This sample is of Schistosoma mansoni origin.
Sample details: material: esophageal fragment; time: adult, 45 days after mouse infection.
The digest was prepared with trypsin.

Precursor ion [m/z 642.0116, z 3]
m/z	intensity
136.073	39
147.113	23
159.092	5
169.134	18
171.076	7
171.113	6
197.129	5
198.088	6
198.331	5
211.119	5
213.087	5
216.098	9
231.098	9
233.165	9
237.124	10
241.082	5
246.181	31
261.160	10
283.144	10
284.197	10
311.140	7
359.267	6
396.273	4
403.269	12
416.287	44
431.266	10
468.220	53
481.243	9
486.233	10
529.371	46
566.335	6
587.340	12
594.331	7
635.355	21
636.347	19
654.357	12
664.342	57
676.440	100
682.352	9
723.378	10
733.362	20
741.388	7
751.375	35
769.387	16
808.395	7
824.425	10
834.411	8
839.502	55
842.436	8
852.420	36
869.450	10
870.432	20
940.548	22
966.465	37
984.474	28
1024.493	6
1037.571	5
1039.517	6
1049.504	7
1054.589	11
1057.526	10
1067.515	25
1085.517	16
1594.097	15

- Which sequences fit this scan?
  EEARPVSTNTYFLGIVK - 99%

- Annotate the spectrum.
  {"147.11": "y1", "169.13": "PV-CO internal", "171.11": "LG internal", "197.13": "PV internal", "198.09": "TN-H2O internal", "216.10": "TN internal", "231.10": "a2", "233.17": "FL-CO internal", "241.08": "b2-H2O", "246.18": "y2", "261.16": "FL internal", "283.14": "YF-CO internal", "284.20": "LGI internal", "311.14": "YF internal", "359.27": "y3", "416.29": "y4", "431.27": "FLGI internal", "468.22": "b4-H2O", "481.24": "YFLG internal", "486.23": "b4", "529.37": "y5", "654.36": "a6", "664.34": "b6-H2O", "676.44": "y6", "682.35": "b6", "741.39": "a7", "751.38": "b7-H2O", "769.39": "b7", "839.50": "y7", "842.44": "a8", "852.42": "b8-H2O", "870.43": "b8", "940.55": "y8", "966.47": "b9-H2O", "984.47": "b9", "1037.57": "y9-NH3", "1054.59": "y9", "1057.53": "a10", "1067.52": "b10-H2O", "1085.52": "b10"}

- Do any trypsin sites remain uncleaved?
  The peptide contains none.